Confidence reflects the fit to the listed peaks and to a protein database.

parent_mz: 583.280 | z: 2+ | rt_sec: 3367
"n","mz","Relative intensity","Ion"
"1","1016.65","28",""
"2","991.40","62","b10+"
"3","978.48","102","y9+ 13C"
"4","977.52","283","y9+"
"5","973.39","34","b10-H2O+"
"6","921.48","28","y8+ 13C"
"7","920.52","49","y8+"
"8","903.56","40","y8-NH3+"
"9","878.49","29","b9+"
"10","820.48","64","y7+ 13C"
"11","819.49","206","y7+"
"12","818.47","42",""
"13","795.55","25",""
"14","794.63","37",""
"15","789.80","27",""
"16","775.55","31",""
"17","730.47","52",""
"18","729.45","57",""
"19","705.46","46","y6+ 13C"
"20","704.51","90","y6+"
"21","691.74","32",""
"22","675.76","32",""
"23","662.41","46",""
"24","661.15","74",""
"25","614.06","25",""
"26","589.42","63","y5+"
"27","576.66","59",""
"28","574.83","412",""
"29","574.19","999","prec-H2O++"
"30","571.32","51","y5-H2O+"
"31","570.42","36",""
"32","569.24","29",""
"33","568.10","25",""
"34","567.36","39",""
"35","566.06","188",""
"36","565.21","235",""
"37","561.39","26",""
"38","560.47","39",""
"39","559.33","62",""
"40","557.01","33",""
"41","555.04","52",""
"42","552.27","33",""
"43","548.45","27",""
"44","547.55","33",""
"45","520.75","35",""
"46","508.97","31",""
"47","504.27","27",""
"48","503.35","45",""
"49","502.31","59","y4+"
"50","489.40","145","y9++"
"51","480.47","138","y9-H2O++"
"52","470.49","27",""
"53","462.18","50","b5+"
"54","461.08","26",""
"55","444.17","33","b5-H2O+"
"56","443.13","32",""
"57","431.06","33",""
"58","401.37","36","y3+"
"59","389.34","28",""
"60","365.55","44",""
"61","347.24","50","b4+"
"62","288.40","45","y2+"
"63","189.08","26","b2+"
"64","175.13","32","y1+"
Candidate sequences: {"GMGTDDSTLIR": "very strong"}
Modified residues: none | Formula: C46H80N14O19S | Calculated monoisotopic mass: 1164.5445 Da | Bond coverage: 9 of 10 | Precursor neutral mass: 1164.545 Da | Order taken from the database: G1-M2

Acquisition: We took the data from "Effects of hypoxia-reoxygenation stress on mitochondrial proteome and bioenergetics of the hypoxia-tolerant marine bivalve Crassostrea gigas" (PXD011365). The sample derives from Magallana gigas. The study asks how hypoxia-reoxygenation stress changes mitochondrial function and the mitochondrial proteome and phosphoproteome of the hypoxia-tolerant Pacific oyster. Gill mitochondria from oysters exposed to normoxia (control), 24 h hypoxia, or hypoxia followed by 1 h reoxygenation were analysed. Total mitochondrial proteome (n=3 per condition) and phosphoprotein-enriched fractions (n=5 per condition) were measured. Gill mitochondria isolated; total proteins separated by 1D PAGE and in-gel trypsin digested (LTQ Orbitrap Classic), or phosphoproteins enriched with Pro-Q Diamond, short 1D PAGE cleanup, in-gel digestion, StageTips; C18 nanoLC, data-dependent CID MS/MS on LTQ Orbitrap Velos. Conditions of this sample: material: gill mitochondria; extract: phosphoprotein-enriched mitochondrial proteins. Proteolysis: trypsin. Fragmented using CID. The fragment scans are low resolution (about ±0.5 m/z).